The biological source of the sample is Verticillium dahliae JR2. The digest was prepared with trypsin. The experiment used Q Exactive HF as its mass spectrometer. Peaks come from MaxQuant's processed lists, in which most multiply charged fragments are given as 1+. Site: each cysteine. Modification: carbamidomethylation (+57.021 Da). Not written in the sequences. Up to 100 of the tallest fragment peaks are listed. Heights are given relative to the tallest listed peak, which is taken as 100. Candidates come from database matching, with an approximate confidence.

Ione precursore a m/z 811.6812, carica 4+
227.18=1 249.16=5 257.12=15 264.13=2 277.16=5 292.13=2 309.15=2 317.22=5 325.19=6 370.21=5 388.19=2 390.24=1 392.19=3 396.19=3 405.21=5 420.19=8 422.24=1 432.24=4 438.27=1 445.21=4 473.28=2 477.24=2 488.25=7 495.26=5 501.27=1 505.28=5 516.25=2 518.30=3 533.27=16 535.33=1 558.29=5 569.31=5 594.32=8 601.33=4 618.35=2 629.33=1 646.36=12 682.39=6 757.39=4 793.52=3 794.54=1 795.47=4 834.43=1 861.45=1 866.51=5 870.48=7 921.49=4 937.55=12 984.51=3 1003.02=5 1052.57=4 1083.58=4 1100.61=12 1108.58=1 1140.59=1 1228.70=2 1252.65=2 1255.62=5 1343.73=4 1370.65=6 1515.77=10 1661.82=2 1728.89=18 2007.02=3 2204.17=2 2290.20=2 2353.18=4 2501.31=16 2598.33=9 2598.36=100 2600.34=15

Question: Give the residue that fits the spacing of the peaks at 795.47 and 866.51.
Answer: Here the gap is 71.04, a match for alanine (A) with its residue mass of 71.04.

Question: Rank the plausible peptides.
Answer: GAQYLLPPNSVVYLGGVGDDKYAAILHDAVK (high)

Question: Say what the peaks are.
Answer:
| m/z | ion |
|---|---|
| 2598.36 | y25 |
| 1728.89 | y17 |
| 533.27 | b5 |
| 2501.31 | y24 |
| 257.12 | b3 |
| 937.55 | y9 |
| 1100.61 | y10 |
| 646.36 | b6 |
| 1515.77 | y14 |
| 594.32 | int. PPNSVV |
| 420.19 | b4 |
| 682.39 | y6 |
| 1003.02 | y19²⁺ |
| 277.16 | int. YL |
| 505.28 | a5 |
| 569.31 | y5 |
| 866.51 | y8 |
| 495.26 | int. PPNSV |
| 317.22 | y3 |
| 405.21 | int. QYL |
| 249.16 | int. YL-CO |
| 432.24 | y4 |
| 1343.73 | y12 |
| 795.47 | y7 |
| 1052.57 | y20²⁺ |
| 921.49 | y18²⁺ |
| 1083.58 | y10-NH3 |
| 518.30 | int. QYLL |
| 392.19 | a4 |
| 396.19 | int. PPNS |
| 264.13 | int. QY-CO |
| 292.13 | int. QY |
| 309.15 | int. PPN |
| 1228.70 | y11 |
| 516.25 | b5-NH3 |
| 2290.20 | y22 |
| 1140.59 | b11 |
| 422.24 | int. LPPN |
| 629.33 | b6-NH3 |
| 390.24 | int. YLL |
| 227.18 | int. LL |
| 834.43 | y24³⁺ |

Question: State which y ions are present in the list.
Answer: y3, y4, y5, y6, y7, y8, y9, y10, y11, y12, y14, y17, y18, y19, y20, y22, y24 and y25.

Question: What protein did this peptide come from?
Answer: Adenosine kinase (BJF96_g1623, A0AA45AQI9), residues 72 to 102; number of other genes with the same peptide: 1.

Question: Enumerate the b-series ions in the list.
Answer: b3, b4, b5, b6 and b11.